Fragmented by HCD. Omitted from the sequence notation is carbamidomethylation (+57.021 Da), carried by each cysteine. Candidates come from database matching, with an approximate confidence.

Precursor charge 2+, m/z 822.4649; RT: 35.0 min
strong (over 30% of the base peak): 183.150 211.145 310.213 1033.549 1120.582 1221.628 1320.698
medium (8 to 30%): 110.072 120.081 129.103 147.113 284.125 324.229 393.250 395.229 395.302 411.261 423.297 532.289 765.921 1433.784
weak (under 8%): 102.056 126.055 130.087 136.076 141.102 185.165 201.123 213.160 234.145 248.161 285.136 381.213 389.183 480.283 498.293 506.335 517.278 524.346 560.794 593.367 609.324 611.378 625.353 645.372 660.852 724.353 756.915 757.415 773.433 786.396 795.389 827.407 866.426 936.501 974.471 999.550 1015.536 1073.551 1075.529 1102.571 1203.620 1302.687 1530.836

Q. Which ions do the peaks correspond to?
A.
- imm. H, 110.072
- imm. F, 120.081
- y1-H2O, 129.103
- y1-NH3, 130.087
- imm. Y, 136.076
- y1, 147.113
- a2, 183.150
- int(IV-CO), 185.165
- int(VT), 201.123
- b2, 211.145
- int(IV), 213.160
- y2, 248.161
- int(HF), 285.136
- int(PIV), 310.213
- b3, 324.229
- int(PYQ), 389.183
- y3, 395.229
- a4, 395.302
- int(PIVT), 411.261
- b4, 423.297
- int(PIVTS), 498.293
- b5-H2O, 506.335
- y8^2+, 517.278
- b5, 524.346
- y4, 532.289
- y9^2+, 560.794
- b6-H2O, 593.367
- b6, 611.378
- b11^2+, 625.353
- y5, 645.372
- y11^2+, 660.852
- y13-H2O^2+, 756.915
- y13-NH3^2+, 757.415
- y13^2+, 765.921
- y6, 773.433
- int(PYQIHF), 786.396
- y7, 936.501
- b9, 999.550
- y8-H2O, 1015.536
- y8, 1033.549
- y9-H2O, 1102.571
- y9, 1120.582
- y10-H2O, 1203.620
- y10, 1221.628
- y11-H2O, 1302.687
- y11, 1320.698
- y12, 1433.784
- y13, 1530.836

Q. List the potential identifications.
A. IPIVTSPYQIHFTK
Estimated confidence: confident